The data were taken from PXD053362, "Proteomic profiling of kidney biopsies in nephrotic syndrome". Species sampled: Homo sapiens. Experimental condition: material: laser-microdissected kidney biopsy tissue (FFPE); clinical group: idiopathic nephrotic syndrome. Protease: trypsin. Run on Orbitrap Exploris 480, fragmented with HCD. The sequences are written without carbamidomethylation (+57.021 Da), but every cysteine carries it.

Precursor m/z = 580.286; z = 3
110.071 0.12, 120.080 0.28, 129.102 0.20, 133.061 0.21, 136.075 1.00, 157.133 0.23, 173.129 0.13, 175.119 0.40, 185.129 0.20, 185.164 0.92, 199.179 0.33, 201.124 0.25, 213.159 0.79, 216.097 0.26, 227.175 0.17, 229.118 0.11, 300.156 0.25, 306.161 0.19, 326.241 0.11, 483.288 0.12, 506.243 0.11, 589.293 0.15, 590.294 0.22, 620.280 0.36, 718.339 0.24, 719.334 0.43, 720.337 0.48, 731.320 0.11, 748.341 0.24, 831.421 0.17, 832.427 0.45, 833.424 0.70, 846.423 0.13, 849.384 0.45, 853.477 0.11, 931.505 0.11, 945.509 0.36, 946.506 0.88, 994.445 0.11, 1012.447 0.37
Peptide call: IADISQVYTQNAEMR [firm]
Modified residues: none
Molecular formula: C73H119N21O26S
Monoisotopic mass: 1737.8356 Da
Share of listed intensity explained: 36%
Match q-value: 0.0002
Source protein: Proteasome subunit alpha type-6 (PSMA6, P60900)
Residues whose order the peaks leave open: I1-A2, I4-V7, A12-E13
Labelled peaks:
m/z 136.08: Y immonium
m/z 157.13: a2
m/z 175.12: y1
m/z 185.13: b2
m/z 300.16: b3
m/z 306.16: y2
m/z 506.24: y4
m/z 620.28: y5
m/z 720.34: y12^2
m/z 731.32: y6-NH3
m/z 748.34: y6
m/z 849.38: y7
m/z 994.45: y8-H2O
m/z 1012.45: y8